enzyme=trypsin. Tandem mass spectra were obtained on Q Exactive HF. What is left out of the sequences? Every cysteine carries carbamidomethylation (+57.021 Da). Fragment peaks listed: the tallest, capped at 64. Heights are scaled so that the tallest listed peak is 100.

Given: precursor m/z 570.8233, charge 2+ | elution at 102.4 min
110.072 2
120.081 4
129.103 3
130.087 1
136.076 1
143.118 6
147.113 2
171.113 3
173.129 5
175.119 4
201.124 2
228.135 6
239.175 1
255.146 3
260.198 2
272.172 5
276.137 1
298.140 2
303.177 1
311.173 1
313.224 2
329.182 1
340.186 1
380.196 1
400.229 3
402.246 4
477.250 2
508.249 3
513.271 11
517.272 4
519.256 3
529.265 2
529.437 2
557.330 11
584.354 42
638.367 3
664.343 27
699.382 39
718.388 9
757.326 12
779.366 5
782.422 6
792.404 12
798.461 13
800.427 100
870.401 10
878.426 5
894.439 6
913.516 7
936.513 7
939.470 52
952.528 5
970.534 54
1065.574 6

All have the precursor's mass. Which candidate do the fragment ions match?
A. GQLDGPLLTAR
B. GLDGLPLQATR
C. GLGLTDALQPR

GLGLTDALQPR (C). Number of matched b and y ions: 1 for A, 3 for B and 10 for C.

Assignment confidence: confident, 99%
Explained peaks: 175.119: y1 +R, 272.172: y2 +P, 400.229: y3 +Q, 584.354: y5 +AL, 699.382: y6 +D, 800.427: y7 +T, 913.516: y8 +L, 970.534: y9 +G, 171.113: b2 +GL, 228.135: b3 +G, 255.146: y2-NH3, 782.422: y7-H2O, 952.528: y9-H2O, 143.118: a2